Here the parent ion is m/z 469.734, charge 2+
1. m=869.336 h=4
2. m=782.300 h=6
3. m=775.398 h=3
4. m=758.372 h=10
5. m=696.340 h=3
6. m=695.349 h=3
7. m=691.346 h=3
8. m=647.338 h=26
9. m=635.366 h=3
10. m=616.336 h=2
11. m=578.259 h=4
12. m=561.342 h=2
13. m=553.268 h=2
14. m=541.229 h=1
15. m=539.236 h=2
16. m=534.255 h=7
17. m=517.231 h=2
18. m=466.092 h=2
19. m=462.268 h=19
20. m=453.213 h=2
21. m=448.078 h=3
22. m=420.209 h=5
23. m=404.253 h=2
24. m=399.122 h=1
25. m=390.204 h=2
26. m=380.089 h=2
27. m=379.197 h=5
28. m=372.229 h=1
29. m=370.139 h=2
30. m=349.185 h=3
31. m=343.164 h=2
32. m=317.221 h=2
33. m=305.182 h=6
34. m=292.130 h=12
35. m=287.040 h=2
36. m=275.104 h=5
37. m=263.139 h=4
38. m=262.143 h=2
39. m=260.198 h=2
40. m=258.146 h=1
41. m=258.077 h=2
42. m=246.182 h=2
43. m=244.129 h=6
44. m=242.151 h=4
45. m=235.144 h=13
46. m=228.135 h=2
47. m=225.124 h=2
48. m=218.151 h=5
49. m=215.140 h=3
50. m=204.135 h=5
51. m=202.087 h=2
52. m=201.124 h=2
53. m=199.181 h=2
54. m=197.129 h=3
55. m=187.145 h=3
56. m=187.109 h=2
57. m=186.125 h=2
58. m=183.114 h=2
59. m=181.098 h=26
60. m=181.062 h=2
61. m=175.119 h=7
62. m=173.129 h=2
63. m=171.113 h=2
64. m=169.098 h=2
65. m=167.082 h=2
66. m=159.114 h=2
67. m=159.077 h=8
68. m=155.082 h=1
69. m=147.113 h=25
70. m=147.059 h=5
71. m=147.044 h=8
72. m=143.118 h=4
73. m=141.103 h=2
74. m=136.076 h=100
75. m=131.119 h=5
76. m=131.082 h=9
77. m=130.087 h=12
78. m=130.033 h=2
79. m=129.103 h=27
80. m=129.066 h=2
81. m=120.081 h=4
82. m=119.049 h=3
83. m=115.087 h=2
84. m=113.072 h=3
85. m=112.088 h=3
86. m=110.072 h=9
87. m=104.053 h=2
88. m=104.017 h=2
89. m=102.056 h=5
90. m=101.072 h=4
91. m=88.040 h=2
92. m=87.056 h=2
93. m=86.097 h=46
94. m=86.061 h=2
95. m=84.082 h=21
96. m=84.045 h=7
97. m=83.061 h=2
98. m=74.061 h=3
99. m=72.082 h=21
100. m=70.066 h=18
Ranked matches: {"YQKEQDK": "near certain, 98%"}
Bond coverage: 5 of 6; Taxon: Homo sapiens; Precursor neutral mass: 937.453 Da; Order not fixed by the main ion series: K3-E4
Fragment annotation: immonium E-18 = 84.045, immonium K-17 = 84.082, immonium D = 88.040, immonium Q = 101.072, immonium E = 102.056, y1-18 = 129.103, y1-17 = 130.087, immonium Y = 136.076, y1 = 147.113, y2-18 = 244.129, y2 = 262.143, b2-17 = 275.104, b2 = 292.130, y6-18^2+ = 379.197, y3 = 390.204, y5 = 647.338, y6-17 = 758.372, y6 = 775.398

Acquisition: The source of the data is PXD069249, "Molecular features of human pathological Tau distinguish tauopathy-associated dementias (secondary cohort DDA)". Biological source: Homo sapiens. The digesting enzyme was trypsin. Instrument: Q Exactive HF (fragmentation by HCD).